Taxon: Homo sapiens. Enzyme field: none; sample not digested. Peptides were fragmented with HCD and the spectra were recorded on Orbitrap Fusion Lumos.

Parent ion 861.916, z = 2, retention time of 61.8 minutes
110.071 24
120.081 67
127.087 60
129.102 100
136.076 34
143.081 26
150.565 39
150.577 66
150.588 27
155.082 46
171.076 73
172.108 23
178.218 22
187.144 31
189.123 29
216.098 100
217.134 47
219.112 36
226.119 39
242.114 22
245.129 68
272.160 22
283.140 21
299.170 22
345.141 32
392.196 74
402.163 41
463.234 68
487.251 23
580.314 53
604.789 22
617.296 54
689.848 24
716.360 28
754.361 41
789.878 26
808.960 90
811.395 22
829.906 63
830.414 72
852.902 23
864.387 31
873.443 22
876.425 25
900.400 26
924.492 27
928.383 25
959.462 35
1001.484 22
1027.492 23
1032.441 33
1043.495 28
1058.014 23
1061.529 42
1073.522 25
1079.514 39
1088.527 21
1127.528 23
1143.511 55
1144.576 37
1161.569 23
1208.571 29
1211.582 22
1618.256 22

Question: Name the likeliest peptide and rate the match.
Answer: TNEGIM(+15.99)HESKPFFAV, secure, 99%

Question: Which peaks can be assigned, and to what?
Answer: 110.071 imm. H, 120.081 imm. F, 189.123 y2, 216.098 b2, 345.141 b3, 392.196 internal PFF, 402.163 b4, 463.234 internal PFFA, 580.314 y5, 604.789 y10++, 689.848 y12++, 754.361 y13++, 811.395 y14++, 852.902 precursor-H2O++, 864.387 b8-CH4SO, 924.492 y8, 928.383 b8, 1061.529 y9, 1079.514 b10-CH4SO, 1143.511 b10, 1144.576 y10-CH4SO, 1208.571 y10

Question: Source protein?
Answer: Carbamoyl-phosphate synthase [ammonia], mitochondrial (CPS1, P31327), residues 360 to 374.

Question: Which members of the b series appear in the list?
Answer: b2, b3, b4, b8 and b10.

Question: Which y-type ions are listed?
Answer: y2, y5, y8, y9, y10, y12, y13 and y14.